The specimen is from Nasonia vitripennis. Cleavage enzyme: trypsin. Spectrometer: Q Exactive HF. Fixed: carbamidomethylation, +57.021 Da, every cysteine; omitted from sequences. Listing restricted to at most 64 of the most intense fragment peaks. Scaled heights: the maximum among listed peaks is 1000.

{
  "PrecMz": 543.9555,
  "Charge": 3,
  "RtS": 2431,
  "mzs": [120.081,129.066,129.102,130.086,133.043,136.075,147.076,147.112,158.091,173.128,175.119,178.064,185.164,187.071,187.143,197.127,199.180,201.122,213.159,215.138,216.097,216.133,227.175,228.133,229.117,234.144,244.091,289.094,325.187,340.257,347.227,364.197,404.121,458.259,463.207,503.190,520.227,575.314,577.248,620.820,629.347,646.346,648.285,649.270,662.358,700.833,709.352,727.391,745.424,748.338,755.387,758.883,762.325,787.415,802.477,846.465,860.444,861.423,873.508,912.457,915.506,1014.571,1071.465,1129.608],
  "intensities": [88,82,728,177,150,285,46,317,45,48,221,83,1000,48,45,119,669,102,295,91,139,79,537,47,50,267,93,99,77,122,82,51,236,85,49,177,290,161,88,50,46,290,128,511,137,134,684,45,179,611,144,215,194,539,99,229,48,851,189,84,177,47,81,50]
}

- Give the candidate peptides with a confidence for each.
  {"LVCQDVKPDEVLSK": "high"}

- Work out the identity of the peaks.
  y1-H2O 129.102
y1-NH3 130.086
immonium C(cam) 133.043
y1 147.112
a2 185.164
b2 213.159
y4-NH3²⁺ 215.138
y2-H2O 216.133
y2 234.144
y3 347.227
internal CQD 404.121
y8²⁺ 458.259
internal VCQD 503.190
y11-NH3²⁺ 620.820
y12-NH3²⁺ 700.833
y12²⁺ 709.352
y13²⁺ 758.883
y7 787.415
y8 915.506
y9 1014.571
y10 1129.608
Likely co-fragmented peptide: LIIVEGCQR (2+), giving y1 175.119, b2 227.175, b3 340.257, y3 463.207, y4 520.227, y5 649.270, y6 748.338, y7 861.423